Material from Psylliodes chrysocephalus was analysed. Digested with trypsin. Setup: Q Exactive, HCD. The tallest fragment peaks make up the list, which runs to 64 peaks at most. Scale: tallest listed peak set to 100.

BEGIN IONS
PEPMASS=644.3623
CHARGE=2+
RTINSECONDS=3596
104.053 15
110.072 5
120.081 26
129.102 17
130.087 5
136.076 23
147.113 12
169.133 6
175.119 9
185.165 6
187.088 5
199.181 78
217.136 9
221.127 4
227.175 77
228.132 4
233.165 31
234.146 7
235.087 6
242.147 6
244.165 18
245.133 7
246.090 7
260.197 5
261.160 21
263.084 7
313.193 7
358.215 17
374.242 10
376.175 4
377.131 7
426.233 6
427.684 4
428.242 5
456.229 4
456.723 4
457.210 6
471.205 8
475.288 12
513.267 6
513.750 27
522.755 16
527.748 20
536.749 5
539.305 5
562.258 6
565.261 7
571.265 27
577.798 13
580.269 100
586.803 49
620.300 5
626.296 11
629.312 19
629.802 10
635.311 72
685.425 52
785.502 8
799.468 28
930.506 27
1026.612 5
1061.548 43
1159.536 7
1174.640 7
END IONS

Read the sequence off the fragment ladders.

For precursor m/z 644.3623 and charge 2+: neutral mass 1286.710 Da.

y ladder, starting at 19.018 for water plus a proton, read from the C-terminus:
y1 147.113: +128.095 = K
y2 260.197: +113.084 = L/I
y3 374.242: +114.045 = N
y4 475.288: +101.046 = T
y6 685.425: +210.137 = maybe L/I + P; order not shown
y7 799.468: +114.043 = N
y8 930.506: +131.038 = M
y9 1061.548: +131.042 = M
y10 1174.640: +113.092 = L/I
Gap from the last y ion to MH+: 113.08 = L/I

b ladder as read from the N-terminus, with a proton (1.007) as the base:
b2 227.175: +226.168 = maybe L/I + L/I
b3 358.215: +131.040 = M

From these steps alone: LLMMN<gap 210.137>TNLK. Mass does not tell L from I, so L stands for either.

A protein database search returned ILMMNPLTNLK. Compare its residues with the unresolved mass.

210.137: PL, 210.137 by calculation
Calculated mass 1286.709 Da; observed 1286.710 Da.

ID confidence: 99%
Assignments:
m/z 199.181: a2+
m/z 227.175: b2+
m/z 685.425: y6+
m/z 1061.548: y9+
m/z 799.468: y7+
m/z 930.506: y8+
m/z 358.215: b3+
m/z 129.102: y1-H2O+
m/z 104.053: Imm-M
m/z 147.113: y1+
m/z 475.288: y4+
m/z 374.242: y3+
m/z 377.131: internal MMN
m/z 1174.640: y10+
m/z 426.233: internal NPLT
m/z 130.087: y1-NH3+
m/z 260.197: y2+
m/z 376.175: internal LMM
m/z 456.229: internal MNPL